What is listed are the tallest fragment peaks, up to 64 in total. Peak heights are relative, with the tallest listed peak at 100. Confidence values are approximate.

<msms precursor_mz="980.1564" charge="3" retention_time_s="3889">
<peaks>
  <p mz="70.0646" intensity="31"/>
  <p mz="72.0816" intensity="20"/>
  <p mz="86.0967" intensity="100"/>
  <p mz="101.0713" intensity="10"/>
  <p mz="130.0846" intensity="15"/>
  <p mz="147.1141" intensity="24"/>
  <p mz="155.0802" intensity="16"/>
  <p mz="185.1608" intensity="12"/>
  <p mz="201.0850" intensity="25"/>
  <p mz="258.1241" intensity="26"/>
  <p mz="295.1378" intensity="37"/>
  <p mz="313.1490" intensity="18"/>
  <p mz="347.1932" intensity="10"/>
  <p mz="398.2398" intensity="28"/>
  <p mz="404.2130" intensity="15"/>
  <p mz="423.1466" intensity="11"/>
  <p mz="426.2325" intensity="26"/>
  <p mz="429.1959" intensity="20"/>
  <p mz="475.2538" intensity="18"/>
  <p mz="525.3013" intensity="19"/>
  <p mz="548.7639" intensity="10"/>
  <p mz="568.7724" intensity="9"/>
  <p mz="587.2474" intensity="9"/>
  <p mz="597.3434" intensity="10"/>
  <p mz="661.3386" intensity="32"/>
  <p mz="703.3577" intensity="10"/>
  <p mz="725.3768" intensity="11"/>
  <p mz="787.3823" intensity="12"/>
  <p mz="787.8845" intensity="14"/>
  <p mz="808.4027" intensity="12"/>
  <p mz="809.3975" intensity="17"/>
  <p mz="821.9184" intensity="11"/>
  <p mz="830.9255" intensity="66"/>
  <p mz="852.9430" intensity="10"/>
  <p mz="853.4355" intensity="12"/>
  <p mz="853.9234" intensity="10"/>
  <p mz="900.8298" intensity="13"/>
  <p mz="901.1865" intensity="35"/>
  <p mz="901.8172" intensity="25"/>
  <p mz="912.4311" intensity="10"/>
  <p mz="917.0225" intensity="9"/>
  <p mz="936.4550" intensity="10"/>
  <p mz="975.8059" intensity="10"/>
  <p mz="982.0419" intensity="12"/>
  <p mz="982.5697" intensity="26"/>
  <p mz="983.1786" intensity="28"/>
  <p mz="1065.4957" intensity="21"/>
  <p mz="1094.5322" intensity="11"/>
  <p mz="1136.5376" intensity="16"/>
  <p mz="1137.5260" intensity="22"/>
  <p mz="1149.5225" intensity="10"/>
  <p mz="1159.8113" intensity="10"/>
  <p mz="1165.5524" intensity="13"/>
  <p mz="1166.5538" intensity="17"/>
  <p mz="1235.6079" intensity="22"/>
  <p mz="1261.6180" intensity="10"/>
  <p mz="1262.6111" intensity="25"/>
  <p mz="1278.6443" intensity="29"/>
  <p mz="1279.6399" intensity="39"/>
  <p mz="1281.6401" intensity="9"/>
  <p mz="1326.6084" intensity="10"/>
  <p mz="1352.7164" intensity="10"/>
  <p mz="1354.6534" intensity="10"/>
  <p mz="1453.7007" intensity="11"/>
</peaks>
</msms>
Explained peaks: 147.1141 y_1 +K, 347.1932 y_3 +AE, 404.2130 y_4 +G, 475.2538 y_5 +A, 661.3386 y_6 +W, 808.4027 y_7 +F, 936.4550 y_8 +Q, 1065.4957 y_9 +E, 1136.5376 y_10 +A, 568.7724 y_10++, 1235.6079 y_11 +V, 703.3577 y_13++ +GI, 830.9255 y_16++ +PGT, 1094.5322 b_9, 1165.5524 b_10 +A, 1278.6443 b_11 +I, 130.0846 y_1-NH3, 821.9184 y_16-H2O++, 1354.6534 y_25-H2O++, 1261.6180 b_11-NH3, 155.0802 internal PG, 258.1241 internal WA, 313.1490 internal PGTG, 426.2325 internal PGTGI, 525.3013 internal PGTGIV, 70.0646 immonium P, 72.0816 immonium V, 86.0967 immonium L/I, 101.0713 immonium Q, 1166.5538 b_10 isotope, 1279.6399 b_11 isotope
Match: VLYDFVNNEAIPGTGIVAEQFWAGAEK (0.99)
Modifications: none
Elemental formula: C136H200N32O41
Theoretical neutral mass: 2937.4549 Da
Precursor mass error: -2.6 ppm
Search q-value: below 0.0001
From protein: Malate synthase G (glcB, Q88QX8)
Residues: 15-41
Neutral mass: 2937.447 Da

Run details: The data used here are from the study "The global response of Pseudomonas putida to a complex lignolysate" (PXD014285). The sample was obtained from Pseudomonas putida KT2440. For digestion, trypsin was used. What were the spectra measured on? 6550 iFunnel Q-TOF LC/MS.